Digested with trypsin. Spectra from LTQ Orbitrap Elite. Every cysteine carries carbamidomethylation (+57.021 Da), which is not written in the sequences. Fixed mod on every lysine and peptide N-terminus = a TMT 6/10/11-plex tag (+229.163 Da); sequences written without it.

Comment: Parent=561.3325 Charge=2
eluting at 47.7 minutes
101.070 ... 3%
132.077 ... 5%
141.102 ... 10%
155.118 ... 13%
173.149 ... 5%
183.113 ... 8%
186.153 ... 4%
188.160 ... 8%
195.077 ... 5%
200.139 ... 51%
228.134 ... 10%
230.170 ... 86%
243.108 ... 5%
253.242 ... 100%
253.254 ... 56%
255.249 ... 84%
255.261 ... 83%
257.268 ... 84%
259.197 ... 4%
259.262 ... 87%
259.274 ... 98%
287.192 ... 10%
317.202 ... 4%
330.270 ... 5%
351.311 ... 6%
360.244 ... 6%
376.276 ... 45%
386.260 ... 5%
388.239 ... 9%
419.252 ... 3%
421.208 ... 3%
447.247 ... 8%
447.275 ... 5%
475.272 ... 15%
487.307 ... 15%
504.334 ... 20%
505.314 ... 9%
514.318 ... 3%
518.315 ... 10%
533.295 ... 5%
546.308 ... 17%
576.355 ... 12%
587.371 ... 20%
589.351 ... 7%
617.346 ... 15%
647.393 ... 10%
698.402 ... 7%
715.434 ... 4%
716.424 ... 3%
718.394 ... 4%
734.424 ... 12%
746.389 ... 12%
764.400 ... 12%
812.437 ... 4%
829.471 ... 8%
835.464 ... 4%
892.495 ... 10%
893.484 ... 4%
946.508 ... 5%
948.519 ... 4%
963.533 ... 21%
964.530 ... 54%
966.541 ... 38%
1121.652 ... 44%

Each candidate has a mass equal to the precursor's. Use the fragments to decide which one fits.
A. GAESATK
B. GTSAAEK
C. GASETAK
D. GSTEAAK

(B)
Matched b and y ions per candidate: 4 for A, 12 for B, 4 for C and 6 for D.

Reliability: 0.99
Interpreted peaks:
- cleaved tag, 230.170
- a1, 259.197
- b1, 287.192
- a2, 360.244
- y1, 376.276
- b2, 388.239
- a3, 447.275
- b3, 475.272
- y2-H2O, 487.307
- y2, 505.314
- a4, 518.315
- b4, 546.308
- y3, 576.355
- a5, 589.351
- b5, 617.346
- y4, 647.393
- a6, 718.394
- y5, 734.424
- b6, 746.389
- y6, 835.464
- parent, 1121.652